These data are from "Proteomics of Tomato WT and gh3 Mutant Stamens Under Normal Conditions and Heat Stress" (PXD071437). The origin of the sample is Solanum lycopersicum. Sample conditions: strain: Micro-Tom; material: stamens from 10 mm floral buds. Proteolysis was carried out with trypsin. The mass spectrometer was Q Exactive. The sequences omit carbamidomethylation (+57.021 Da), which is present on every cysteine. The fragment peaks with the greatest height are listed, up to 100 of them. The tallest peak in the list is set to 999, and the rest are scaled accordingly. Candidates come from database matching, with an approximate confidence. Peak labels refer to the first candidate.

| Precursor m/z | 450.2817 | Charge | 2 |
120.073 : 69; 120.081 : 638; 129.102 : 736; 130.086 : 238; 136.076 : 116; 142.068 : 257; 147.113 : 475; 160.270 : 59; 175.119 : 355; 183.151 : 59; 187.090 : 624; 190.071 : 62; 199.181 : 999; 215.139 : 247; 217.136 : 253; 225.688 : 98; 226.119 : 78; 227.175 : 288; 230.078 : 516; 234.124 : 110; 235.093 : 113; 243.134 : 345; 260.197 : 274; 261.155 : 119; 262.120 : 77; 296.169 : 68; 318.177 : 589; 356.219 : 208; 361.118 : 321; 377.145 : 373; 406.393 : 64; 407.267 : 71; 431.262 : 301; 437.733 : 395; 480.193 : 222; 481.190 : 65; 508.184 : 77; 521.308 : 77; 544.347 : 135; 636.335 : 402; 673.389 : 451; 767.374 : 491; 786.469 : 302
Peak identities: y1 +K 147.11, y2 +N 261.16, y3 +G 318.18, y4 +I 431.26, y5 +L 544.35, y6 +E 673.39, y7 +L 786.47, b2 +IL 227.18, b3 +E 356.22, y1-H2O 129.10, y1-NH3 130.09, a2 199.18
Interpretation: ILELIGNK, probability 99%
PTMs: none; Formula: C41H74N10O12; Calculated monoisotopic mass: 898.5488 Da; Precursor error: +0.1 ppm; Intensity explained: 41%; Bond coverage: 7 of 7; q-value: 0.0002; Source protein: Uncharacterized protein (LOC101266265, A0A3Q7F2I5); Protein positions: 136-143; Residues the ladder does not order: none
Probably co-isolated: MMDNFLK (2+), giving y2 260.20, y3 407.27, y4 521.31, y5 636.34, y6 767.37